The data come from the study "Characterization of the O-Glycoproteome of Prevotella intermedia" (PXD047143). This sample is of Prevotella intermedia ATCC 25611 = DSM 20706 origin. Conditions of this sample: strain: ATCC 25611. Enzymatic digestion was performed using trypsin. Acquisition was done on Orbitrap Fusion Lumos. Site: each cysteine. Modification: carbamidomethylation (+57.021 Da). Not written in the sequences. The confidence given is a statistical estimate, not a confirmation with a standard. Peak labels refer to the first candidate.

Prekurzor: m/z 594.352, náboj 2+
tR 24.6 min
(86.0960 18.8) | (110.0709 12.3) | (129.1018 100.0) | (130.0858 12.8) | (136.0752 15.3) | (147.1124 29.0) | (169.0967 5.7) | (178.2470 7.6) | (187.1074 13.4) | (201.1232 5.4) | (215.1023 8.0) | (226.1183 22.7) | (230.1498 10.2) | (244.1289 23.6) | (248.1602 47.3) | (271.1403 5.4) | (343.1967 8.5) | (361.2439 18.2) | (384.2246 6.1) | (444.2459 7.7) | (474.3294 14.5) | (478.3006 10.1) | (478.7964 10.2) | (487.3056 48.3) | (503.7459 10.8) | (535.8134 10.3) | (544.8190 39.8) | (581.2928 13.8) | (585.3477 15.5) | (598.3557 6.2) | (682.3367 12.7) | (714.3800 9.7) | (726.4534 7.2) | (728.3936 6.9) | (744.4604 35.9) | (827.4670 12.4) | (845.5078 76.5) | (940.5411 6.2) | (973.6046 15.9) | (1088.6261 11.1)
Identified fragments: 147.1124 = y1 +K, 248.1602 = y2 +T, 361.2439 = y3 +I, 474.3294 = y4 +L, 744.4604 = y7 +GNV, 845.5078 = y8 +T, 973.6046 = y9 +K, 487.3056 = y9^2+, 1088.6261 = y10 +D, 544.8190 = y10^2+, 215.1023 = b2 +VD, 343.1967 = b3 +K, 444.2459 = b4 +T, 714.3800 = b7 +GNV, 827.4670 = b8 +L, 940.5411 = b9 +I, 129.1018 = y1-H2O, 130.0858 = y1-NH3, 230.1498 = y2-H2O, 726.4534 = y7-H2O, 478.3006 = y9-H2O^2+, 478.7964 = y9-NH3^2+, 535.8134 = y10-H2O^2+, 187.1074 = a2, 585.3477 = parent-H2O^2+, 244.1289 = internal DK, 271.1403 = internal GNV, 384.2246 = internal GNVL, 86.0960 = L/I immonium
Ranking:
* VDKTGNVLITK (very high)
Formula: C52H94N14O17